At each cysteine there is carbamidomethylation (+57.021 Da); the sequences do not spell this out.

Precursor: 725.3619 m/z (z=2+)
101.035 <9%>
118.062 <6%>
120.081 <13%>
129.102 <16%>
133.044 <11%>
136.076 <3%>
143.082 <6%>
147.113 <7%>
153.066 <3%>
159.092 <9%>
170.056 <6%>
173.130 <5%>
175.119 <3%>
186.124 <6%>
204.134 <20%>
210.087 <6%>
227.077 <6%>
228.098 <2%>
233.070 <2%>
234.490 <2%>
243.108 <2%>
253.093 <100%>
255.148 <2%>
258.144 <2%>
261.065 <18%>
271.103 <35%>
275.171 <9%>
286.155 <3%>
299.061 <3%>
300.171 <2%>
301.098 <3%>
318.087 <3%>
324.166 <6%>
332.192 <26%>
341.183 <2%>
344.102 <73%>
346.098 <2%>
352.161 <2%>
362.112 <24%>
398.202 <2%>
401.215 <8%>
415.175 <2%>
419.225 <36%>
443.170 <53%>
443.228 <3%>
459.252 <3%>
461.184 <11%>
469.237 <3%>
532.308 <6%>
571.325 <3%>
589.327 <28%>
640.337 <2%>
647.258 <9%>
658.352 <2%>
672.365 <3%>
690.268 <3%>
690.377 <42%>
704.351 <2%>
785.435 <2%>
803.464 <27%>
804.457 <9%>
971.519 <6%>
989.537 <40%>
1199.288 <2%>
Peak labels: y1+ +K at 147.113; y2+ +G at 204.134; y3+ +A at 275.171; y4+ +G at 332.192; y5+ +S at 419.225; y6+ +L at 532.308; y7+ +G at 589.327; y8+ +T at 690.377; y9+ +L at 803.464; y10+ +W at 989.537; b1+ +[+43.0058]-G at 101.035; b2+ +C at 261.065; b3+ +T at 362.112; b4+ +V at 461.184; b5+ +W at 647.258; y1-H2O+ at 129.102; y2-H2O+ at 186.124; y3-NH3+ at 258.144; y5-H2O+ at 401.215; y7-H2O+ at 571.325; y8-H2O+ at 672.365; y10-H2O+ at 971.519; b3-H2O+ at 344.102; b4-H2O+ at 443.170; a2+ at 233.070; internal VW at 286.155; internal WL at 300.171; C(cam) immonium at 133.044; W immonium at 159.092
Proposed peptide: [+43.0058]-GCTVWLTGLSGAGK
Match confidence: 99%
Modifications: carbamylation on the N-terminus | Mass error: +0.7 ppm | Residues the ladder does not order: none

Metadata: The biological source of the sample is Homo sapiens. Cleavage enzyme: trypsin. Frag. method: HCD.